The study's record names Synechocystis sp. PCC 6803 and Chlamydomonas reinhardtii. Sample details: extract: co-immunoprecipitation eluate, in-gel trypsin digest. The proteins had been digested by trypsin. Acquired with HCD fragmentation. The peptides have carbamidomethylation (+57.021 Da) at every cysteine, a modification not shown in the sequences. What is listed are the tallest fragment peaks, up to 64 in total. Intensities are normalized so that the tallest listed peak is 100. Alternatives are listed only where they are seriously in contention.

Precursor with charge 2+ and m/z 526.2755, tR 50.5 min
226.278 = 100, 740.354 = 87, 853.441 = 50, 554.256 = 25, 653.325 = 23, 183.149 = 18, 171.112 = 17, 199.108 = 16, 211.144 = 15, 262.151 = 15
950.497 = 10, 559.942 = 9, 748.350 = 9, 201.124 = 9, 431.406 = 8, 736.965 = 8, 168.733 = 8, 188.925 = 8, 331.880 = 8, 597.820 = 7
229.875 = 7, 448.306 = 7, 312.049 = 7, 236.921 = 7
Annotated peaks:
a2: 171.112
internal-PL-CO: 183.149
b2: 199.108
internal-LS: 201.124
internal-PL: 211.144
y2: 262.151
y4: 554.256
y5: 653.325
y6: 740.354
y7: 853.441
y8: 950.497
Likeliest peptide: TPLSVYESR
Match probability: 99%
Formula: C46H74N12O16
Intensity explained: 60%
From protein: Phytoene dehydrogenase (PDS, Q6J213)
Protein positions: 468-476
Residues the ladder does not order: Y6-E7, S8-R9